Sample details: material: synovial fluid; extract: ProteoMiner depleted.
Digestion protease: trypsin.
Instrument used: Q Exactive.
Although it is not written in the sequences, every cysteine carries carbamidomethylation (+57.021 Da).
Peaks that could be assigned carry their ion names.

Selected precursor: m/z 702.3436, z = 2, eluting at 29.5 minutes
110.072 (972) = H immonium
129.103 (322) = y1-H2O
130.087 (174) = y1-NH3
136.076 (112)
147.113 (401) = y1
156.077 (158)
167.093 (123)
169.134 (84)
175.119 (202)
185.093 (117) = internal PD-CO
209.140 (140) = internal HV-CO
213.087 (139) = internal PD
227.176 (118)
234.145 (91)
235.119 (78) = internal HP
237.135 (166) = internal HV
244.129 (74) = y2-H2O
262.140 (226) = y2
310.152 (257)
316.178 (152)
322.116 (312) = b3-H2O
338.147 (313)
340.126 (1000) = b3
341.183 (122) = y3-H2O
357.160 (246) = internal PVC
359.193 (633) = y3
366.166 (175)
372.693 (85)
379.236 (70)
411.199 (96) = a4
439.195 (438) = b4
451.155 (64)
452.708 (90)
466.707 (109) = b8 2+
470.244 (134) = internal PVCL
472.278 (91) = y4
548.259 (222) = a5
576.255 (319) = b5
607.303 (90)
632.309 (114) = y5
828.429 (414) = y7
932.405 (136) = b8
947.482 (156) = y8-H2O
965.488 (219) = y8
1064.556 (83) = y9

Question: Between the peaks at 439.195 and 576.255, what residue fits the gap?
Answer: Subtraction gives 137.060, which matches the residue mass of histidine (H) (137.059).

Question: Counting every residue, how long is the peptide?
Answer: It has 12 residues.

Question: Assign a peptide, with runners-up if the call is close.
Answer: {"SDHVHPVCLPDK": 0.99}

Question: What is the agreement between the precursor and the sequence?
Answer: Expected m/z 702.3404; deviation +4.5 ppm.

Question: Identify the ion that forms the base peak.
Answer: m/z 340.126 is b3: the first 3 residues (SDH), charge 1+.

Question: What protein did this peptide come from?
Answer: Prothrombin (F2, F7BFJ1), residues 475 to 486.

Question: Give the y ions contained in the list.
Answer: y1, y2, y3, y4, y5, y7, y8 and y9.